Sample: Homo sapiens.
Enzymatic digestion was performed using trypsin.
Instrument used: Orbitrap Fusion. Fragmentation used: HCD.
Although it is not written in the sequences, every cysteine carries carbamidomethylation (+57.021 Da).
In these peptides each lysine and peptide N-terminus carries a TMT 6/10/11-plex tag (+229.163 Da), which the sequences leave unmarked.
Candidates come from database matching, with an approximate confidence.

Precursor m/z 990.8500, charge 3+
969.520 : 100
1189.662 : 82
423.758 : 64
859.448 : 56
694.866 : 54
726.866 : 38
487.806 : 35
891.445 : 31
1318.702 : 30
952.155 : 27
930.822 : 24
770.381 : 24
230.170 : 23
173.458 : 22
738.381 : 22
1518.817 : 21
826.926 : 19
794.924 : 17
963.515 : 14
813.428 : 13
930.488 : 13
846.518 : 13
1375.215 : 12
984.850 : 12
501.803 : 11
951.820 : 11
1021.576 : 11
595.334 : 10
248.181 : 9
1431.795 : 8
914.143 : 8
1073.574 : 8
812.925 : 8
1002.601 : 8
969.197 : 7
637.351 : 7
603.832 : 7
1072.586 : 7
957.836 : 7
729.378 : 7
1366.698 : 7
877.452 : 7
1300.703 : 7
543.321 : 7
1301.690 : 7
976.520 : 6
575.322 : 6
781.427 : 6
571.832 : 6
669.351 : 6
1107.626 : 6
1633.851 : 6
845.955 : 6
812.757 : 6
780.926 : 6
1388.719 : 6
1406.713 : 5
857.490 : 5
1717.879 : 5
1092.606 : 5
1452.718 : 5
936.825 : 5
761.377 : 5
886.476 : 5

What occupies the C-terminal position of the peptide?
It is valine (V).

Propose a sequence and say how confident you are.
SGKDGVM[+15.9949]GMN[+0.9840]SIEPAKETTTNV
Estimated probability: 99%
Other candidates: none

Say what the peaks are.
1021.576 (y7) | 1092.606 (y8) | 1189.662 (y9) | 595.334 (y9²⁺) | 1318.702 (y10) | 1431.795 (y11) | 1518.817 (y12) | 1633.851 (y13) | 846.518 (b4) | 423.758 (b4²⁺) | 1002.601 (b6) | 501.803 (b6²⁺) | 575.322 (b7²⁺) | 603.832 (b8²⁺) | 669.351 (b9²⁺) | 1452.718 (b10) | 726.866 (b10²⁺) | 770.381 (b11²⁺) | 826.926 (b12²⁺) | 891.445 (b13²⁺) | 1300.703 (y10-H2O) | 1301.690 (y10-NH3) | 1388.719 (b10-CH4SO) | 761.377 (b11-H2O²⁺) | 1717.879 (b13-CH4SO) | 969.520 (p-CH4SO³⁺) | 984.850 (p-H2O³⁺) | 857.490 (int. PAKETT) | 230.170 (tag ion)

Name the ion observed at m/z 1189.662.
The m/z 1189.662 peak is y9, meaning the last 9 residues (PAKETTTNV), charge 1+.